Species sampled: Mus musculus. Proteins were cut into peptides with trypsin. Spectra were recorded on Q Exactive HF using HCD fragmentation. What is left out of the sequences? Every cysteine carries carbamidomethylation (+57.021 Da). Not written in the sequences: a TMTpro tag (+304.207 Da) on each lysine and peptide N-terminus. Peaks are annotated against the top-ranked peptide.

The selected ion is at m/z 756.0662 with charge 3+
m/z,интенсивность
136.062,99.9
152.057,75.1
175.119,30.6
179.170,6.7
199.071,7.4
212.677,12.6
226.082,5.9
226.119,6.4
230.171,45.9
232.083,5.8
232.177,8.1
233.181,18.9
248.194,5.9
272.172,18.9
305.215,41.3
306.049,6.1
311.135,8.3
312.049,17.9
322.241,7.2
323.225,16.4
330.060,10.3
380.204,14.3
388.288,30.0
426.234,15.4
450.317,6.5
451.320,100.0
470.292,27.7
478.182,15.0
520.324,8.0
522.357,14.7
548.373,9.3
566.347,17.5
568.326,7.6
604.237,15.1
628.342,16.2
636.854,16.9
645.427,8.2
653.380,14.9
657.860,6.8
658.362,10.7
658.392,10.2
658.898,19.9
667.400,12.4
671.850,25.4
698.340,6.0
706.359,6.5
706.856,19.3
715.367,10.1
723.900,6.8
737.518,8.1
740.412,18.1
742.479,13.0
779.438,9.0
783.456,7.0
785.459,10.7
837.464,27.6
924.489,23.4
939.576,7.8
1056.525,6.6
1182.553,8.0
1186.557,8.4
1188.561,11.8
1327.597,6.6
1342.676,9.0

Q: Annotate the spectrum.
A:
  451.320 y1
  566.347 y2
  653.380 y3
  740.412 y4
  837.464 y5
  924.489 y6
  737.518 b1
  939.576 b3
  470.292 b3++
  671.850 b7++
  715.367 b8++
  706.359 b8-H2O++
  706.856 b8-NH3++
  305.215 tag ion

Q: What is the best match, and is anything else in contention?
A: KSDGACDSPSSDK (firm, 99%)